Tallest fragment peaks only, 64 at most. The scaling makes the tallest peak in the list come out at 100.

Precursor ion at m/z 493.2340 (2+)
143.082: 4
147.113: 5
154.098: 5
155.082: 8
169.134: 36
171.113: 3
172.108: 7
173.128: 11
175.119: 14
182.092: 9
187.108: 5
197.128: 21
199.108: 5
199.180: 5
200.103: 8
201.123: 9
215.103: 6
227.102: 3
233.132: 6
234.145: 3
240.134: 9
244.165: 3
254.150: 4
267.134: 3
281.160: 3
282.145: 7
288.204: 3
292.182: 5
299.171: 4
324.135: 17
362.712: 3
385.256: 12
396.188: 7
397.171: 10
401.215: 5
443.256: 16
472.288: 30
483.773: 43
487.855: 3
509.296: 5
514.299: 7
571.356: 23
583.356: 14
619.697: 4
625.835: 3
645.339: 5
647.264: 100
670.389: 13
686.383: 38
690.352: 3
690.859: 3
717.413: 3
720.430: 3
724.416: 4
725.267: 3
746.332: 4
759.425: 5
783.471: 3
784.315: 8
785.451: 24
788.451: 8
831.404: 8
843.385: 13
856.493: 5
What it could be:
#1 AAPVPC(mmts)PER: high
PTMs: methylthio (MMTS) blocking on C6 | Share of listed intensity explained: 25% | Cleavages seen: 5 of 8 | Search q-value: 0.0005 | Residues whose order the peaks leave open: P5-C6, P7-E8
Peak identities: b(2) = 143.082 | y(1) = 175.119 | b(3) = 240.134 | y(5) 2+ = 324.135 | y(3) = 401.215 | y(5) = 647.264 | y(6) = 746.332 | y(7) = 843.385

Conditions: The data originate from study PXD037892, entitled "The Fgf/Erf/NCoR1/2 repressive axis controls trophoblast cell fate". Sample from Mus musculus. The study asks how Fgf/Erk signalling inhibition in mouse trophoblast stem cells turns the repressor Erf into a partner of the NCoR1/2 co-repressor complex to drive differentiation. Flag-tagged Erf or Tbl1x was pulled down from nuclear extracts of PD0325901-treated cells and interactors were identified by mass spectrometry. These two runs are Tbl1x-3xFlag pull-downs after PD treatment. Experimental condition: strain: TSGFP trophoblast stem cell line; material: trophoblast stem cells; genotype: Tbl1x-3xFlag overexpression; treatment: PD0325901; dose: 3 µM; extract: anti-FLAG co-immunoprecipitation of nuclear extract, on-bead digest; method: Orbitrap Fusion Lumos. Digestion was done with trypsin. MS/MS fragmentation: HCD.